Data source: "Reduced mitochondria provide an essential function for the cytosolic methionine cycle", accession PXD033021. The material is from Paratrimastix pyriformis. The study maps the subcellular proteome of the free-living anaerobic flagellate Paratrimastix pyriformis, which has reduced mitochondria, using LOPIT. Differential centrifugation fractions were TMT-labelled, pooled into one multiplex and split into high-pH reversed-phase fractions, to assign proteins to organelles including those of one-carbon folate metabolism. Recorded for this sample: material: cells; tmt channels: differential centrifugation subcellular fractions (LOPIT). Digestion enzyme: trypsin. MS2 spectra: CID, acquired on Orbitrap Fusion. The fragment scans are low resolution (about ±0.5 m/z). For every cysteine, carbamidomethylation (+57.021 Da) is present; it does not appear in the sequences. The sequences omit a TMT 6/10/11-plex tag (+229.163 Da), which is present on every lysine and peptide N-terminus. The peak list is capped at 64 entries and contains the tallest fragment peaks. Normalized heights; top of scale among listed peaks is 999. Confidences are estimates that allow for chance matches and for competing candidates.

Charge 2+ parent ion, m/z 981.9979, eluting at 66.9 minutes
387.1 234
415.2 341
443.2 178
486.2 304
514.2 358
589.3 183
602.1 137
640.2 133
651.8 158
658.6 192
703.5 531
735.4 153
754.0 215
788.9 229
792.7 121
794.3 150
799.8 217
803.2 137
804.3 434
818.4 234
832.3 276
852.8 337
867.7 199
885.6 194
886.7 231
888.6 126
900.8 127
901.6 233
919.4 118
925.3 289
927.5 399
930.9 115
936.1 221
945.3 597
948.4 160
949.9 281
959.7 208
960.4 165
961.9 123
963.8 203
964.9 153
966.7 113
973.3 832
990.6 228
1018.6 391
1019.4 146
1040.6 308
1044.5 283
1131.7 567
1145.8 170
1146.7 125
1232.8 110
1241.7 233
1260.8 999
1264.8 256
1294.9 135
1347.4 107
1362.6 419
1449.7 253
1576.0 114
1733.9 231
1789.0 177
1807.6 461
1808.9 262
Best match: GQVSGCTVLENNSNVR
Confidence: 0.99
Precursor error: +1.1 ppm
Backbone bonds with an ion: 10 of 15
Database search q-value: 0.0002
Taxon: Paratrimastix pyriformis
Peak labels: {"y5": 589.3, "y6": 703.5, "y7": 832.3, "y8": 945.3, "y9": 1044.5, "y12": 1362.6, "y13": 1449.7, "b2": 415.2, "b3": 514.2, "b6": 818.4, "b7": 919.4, "b8": 1018.6, "b9": 1131.7, "b10": 1260.8, "b15": 1789.0, "b5-H2O": 640.2, "b7-H2O": 901.6, "a2": 387.1, "a3": 486.2, "precursor-H2O 2+": 973.3, "b8 isotope": 1019.4}